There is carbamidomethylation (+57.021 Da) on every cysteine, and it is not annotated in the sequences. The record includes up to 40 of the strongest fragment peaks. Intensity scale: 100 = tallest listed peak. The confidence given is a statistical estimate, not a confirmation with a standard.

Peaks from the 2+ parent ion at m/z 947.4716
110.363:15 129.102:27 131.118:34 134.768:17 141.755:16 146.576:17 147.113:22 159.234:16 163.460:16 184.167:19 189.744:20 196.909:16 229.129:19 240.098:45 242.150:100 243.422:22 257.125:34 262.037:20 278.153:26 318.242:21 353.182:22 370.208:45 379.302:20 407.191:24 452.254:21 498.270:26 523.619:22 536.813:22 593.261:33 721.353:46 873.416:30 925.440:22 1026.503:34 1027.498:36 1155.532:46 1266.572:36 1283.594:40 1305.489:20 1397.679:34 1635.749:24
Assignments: 147.113 [y1 +K], 278.153 [y2 +M], 407.191 [y3 +E], 593.261 [y5 +GE], 721.353 [y6 +K], 925.440 [y8 +GF], 1155.532 [y10 +ET], 1283.594 [y11 +Q], 242.150 [b2 +LQ], 370.208 [b3 +Q], 498.270 [b4 +Q], 1026.503 [b9], 129.102 [y1-H2O], 1266.572 [y11-NH3], 1635.749 [y14-NH3], 353.182 [b3-NH3], 229.129 [internal QQ-CO], 257.125 [internal QQ], 1027.498 [b9 iso1]
Candidate: LQQQLQETGFKGEEMK, probability 99%
PTMs: none
Formula: C81H132N22O28S
Monoisotopic mass: 1892.9302 Da
Precursor error: -0.8 ppm
Bonds covered: 12 of 15
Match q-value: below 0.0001
Order not fixed by the main ion series: L1-Q2, E7-T8, G12-E13

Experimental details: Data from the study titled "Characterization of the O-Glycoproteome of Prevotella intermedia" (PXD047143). The analysed material came from Prevotella intermedia ATCC 25611 = DSM 20706. Sample details: strain: ATCC 25611. Peptides were produced with trypsin as the protease. Analysis was carried out on Orbitrap Fusion Lumos.